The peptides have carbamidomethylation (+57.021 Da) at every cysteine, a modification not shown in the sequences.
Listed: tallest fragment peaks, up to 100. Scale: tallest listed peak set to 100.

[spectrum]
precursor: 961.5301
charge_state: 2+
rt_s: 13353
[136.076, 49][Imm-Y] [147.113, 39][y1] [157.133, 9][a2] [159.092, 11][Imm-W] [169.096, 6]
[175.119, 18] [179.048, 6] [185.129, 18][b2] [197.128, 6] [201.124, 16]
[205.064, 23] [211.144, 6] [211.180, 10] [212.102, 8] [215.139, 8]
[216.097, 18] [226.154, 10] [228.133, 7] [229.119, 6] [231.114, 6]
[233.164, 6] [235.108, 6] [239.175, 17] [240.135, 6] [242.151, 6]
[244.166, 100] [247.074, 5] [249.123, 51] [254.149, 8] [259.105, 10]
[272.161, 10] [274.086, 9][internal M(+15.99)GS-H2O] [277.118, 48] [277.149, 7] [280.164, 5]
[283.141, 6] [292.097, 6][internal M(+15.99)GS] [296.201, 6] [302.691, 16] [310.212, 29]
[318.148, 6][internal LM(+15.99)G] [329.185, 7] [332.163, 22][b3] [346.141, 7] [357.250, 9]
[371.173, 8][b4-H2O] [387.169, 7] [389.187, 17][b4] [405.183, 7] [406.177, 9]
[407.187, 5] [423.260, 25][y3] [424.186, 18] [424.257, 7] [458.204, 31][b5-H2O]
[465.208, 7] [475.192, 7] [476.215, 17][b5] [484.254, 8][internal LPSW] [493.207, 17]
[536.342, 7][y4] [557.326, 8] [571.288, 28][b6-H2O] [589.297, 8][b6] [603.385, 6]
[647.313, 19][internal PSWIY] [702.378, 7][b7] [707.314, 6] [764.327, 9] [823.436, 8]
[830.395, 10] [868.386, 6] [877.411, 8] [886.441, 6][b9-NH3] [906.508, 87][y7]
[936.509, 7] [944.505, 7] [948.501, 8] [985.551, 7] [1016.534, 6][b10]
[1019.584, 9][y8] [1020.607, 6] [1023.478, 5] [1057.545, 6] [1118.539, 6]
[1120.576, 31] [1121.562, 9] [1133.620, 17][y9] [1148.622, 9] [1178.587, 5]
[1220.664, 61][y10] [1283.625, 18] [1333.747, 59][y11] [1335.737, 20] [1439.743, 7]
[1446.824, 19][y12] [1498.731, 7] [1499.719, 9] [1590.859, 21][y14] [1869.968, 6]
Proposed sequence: ALM(+15.99)GSIISNLPSWIYLK
ID confidence: 99%
Modified residues: oxidation on M3
Calculated monoisotopic mass: 1921.0383 Da
Mass error: +3.8 ppm
Explained intensity: 43%
Protein match: Very-long-chain 3-oxoacyl-CoA reductase (HSD17B12, Q53GQ0)
Protein's organism: Homo sapiens
Observed mass: 1921.046 Da
Order taken from the database: A1-L2, P11-W13, Y15-L16

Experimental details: The sample is from Homo sapiens. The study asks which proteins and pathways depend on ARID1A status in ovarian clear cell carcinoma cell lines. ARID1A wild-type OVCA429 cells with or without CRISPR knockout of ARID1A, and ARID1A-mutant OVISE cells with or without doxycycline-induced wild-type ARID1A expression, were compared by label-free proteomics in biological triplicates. Cells lysed in SDS buffer, briefly run on NuPAGE gel, in-gel trypsin digestion; nanoACQUITY UPLC BEH C18 245 min gradient, Q Exactive Plus or HF, top-20 DDA; MaxQuant LFQ. Recorded for this sample: strain: OVISE; material: cultured cells; genotype: ARID1A mutant with tet-inducible wild-type ARID1A; treatment: vehicle (DMSO); time: 96 h; medium: RPMI 1640 with 10% fetal calf serum. The peptide ions were fragmented by HCD.